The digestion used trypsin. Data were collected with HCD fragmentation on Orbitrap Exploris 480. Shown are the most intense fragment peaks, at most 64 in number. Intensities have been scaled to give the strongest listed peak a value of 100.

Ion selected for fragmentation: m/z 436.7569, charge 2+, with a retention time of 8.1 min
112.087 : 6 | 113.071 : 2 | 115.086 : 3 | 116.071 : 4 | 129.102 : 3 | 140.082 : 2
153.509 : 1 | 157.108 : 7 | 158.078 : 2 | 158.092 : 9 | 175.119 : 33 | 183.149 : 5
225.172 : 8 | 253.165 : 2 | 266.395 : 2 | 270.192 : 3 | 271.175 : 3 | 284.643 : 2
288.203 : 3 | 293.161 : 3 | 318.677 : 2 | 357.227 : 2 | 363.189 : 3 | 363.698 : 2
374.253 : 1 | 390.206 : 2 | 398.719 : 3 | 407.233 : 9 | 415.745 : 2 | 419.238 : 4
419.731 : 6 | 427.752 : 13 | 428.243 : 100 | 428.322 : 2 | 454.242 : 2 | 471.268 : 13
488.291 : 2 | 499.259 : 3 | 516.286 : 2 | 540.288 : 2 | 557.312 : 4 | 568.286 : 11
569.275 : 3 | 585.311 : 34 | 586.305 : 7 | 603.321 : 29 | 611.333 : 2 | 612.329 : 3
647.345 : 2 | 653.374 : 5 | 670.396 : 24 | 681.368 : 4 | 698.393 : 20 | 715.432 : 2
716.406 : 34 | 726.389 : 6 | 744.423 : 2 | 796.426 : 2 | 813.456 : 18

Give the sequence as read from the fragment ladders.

The precursor sits at m/z 436.7569 with charge 2+, so the neutral mass is 871.499 Da.

y series (read from the C-terminus; start 19.018, water plus a proton):
y1 175.119: +156.101 = R
y2 288.203: +113.084 = L/I
y4 516.286: +228.083 = a gap (could be M + P, or N + N, in either order)
y5 603.321: +87.035 = S
y6 716.406: +113.085 = L/I
Delta mass, final y ion to intact peptide (MH+): 156.10 = R

From the N-terminus, the b series, with one proton (1.007) as its origin:
b2 270.192: +269.185 = a gap (could be L/I + R, in either order)
b3 357.227: +87.035 = S
b4 471.268: +114.041 = N
b5 585.311: +114.043 = N
b6 698.393: +113.082 = L/I
Final b -> MH+ less water: 156.10 = R

Result: RISNNLR, 871.499 Da (calculated). Note that the steps do not separate L from I.

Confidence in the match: confident, 99%
Explained peaks:
112.087,imm(R-NH3)
157.108,y_1-H2O
158.092,y_1-NH3
175.119,y_1
253.165,b_2-NH3
270.192,b_2
271.175,y_2-NH3
284.643,b_5-NH3 2+
288.203,y_2
293.161,b_5 2+
357.227,b_3
427.752,prec-H2O 2+
428.243,prec-NH3 2+
454.242,b_4-NH3
471.268,b_4
499.259,y_4-NH3
516.286,y_4
557.312,a_5
568.286,b_5-NH3
585.311,b_5
603.321,y_5
670.396,a_6
681.368,b_6-NH3
698.393,b_6
716.406,y_6